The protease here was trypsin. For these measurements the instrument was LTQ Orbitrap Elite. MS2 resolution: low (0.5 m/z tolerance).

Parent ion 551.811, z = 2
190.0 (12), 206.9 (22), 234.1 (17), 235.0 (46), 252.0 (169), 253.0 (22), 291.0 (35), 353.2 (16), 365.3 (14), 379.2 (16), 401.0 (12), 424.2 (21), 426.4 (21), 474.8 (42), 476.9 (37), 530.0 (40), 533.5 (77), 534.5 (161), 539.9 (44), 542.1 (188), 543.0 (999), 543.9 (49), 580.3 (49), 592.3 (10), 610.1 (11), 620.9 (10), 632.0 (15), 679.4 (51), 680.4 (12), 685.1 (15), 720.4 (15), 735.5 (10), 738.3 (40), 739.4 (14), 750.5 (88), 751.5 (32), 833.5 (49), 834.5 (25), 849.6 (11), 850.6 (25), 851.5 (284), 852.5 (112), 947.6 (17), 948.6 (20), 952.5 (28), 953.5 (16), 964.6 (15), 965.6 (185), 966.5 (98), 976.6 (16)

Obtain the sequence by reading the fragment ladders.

In neutral form, the 2+ precursor at m/z 551.811 has a mass of 1101.607 Da.

y series, C-terminal residue first, counted from water plus a proton (19.018):
y ion 365.3: +346.3 = a gap that fits C(+57.02) + W (order open)
y ion 580.3: +215.0 = a gap that fits K/Q + S, or N + T (order open)
y ion 679.4: +99.1 = V
y ion 750.5: +71.1 = A
y ion 851.5: +101.0 = T
y ion 965.6: +114.1 = N
What remains between the final y ion and the whole peptide (MH+)? 137.0 = H

For the b series, read from the N-terminus and start from a proton (1.007):
b2 252.0: +251.0 = a gap that fits H + N (order open)
b4 424.2: +172.2 = a gap that fits A + T, or D + G (order open)
b ion 738.3: +314.1 = a gap that fits K/Q + W (order open)
b ion 952.5: +214.2 = a gap that fits D + V, or L/I + T (order open)
What is left from the last b ion to MH+ less water: 132.1 = a gap, left open

Sequence with mass gaps: HNTAV<215.0><214.2><132.1>.

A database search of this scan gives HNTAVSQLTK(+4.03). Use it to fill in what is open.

Gap 215.0 -> SQ (215.091)
Gap 214.2 -> LT (214.132)
Gap 132.1 -> K(+4.03) (132.120)
Calculated mass 1101.608 Da; observed 1101.607 Da.

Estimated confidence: 99%
Matched peaks: 365.3 [y3] | 580.3 [y5] | 679.4 [y6] | 750.5 [y7] | 851.5 [y8] | 965.6 [y9] | 252.0 [b2] | 424.2 [b4] | 738.3 [b7] | 952.5 [b9] | 948.6 [y9-NH3] | 235.0 [b2-NH3] | 543.0 [prec-H2O^2+] | 680.4 [y6 isotope] | 739.4 [b7 isotope] | 751.5 [y7 isotope] | 852.5 [y8 isotope] | 953.5 [b9 isotope] | 966.5 [y9 isotope]